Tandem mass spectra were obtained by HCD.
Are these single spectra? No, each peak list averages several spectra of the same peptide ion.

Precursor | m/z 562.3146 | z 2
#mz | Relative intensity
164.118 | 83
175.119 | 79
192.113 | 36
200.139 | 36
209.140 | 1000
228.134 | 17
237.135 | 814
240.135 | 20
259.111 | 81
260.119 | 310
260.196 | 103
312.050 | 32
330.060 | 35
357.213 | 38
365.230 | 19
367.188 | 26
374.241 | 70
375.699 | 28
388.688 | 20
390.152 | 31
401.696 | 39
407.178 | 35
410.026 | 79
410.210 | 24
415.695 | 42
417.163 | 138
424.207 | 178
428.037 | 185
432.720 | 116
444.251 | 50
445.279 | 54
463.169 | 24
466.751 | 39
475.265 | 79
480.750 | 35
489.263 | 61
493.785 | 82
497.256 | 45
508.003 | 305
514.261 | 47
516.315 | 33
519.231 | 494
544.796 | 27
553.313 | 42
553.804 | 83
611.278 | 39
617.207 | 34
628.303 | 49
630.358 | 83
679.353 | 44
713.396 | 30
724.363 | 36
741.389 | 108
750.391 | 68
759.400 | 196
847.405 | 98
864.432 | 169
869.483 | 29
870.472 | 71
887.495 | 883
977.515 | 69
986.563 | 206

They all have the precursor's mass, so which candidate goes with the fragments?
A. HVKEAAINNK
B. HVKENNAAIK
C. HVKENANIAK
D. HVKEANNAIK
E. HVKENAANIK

E, namely HVKENAANIK.

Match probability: 0.99
Annotated peaks: y2 (260.196), y3 (374.241), y4 (445.279), y5 (516.315), y6 (630.358), y7 (759.400), y8 (887.495), y8^2+ (444.251), y9 (986.563), y9^2+ (493.785), b2 (237.135), b3 (365.230), b6 (679.353), b7 (750.391), b7^2+ (375.699), b8 (864.432), b8^2+ (432.720), b9 (977.515), b9^2+ (489.263), y3-NH3 (357.213), y7-H2O (741.389), y8-H2O (869.483), y8-NH3 (870.472), b7-NH3^2+ (367.188), b8-NH3 (847.405), b8-NH3^2+ (424.207), b9-NH3^2+ (480.750), a2 (209.140), precursor-H2O^2+ (553.313), precursor-NH3^2+ (553.804), int NI-CO (200.139), int NI (228.134)